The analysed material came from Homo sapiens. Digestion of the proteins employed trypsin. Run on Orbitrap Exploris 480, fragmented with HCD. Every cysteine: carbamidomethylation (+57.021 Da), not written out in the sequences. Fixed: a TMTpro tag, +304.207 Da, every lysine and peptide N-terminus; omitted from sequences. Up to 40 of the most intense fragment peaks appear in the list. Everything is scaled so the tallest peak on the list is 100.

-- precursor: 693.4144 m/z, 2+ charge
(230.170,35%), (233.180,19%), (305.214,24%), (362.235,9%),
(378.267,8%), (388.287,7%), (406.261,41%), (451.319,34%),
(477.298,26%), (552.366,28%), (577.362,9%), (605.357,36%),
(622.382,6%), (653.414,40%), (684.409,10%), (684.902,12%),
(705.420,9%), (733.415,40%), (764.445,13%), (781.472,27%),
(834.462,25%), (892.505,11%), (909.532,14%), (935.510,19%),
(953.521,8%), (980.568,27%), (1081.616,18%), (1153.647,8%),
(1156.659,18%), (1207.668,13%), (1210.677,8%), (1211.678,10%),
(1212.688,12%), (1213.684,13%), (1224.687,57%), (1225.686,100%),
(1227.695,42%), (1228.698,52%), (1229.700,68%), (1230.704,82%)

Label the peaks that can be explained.
451.319 (y1); 552.366 (y2); 653.414 (y3); 781.472 (y4); 909.532 (y5); 980.568 (y6); 406.261 (b1); 477.298 (b2); 605.357 (b3); 733.415 (b4); 834.462 (b5); 935.510 (b6); 764.445 (y4-NH3); 892.505 (y5-NH3); 378.267 (a1); 577.362 (a3); 705.420 (a4); 684.409 (parent-H2O 2+); 684.902 (parent-NH3 2+); 305.214 (intact tag)

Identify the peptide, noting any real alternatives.
TAQQTTK
Confidence: 99%
Close rivals: n/a

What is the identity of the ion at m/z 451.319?
m/z 451.319, ion y1, the last residue (K), charge 1+.

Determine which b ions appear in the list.
b1, b2, b3, b4, b5 and b6.

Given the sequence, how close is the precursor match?
The error is -2.1 ppm relative to the theoretical m/z of 693.4158.

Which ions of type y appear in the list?
y1, y2, y3, y4, y5 and y6.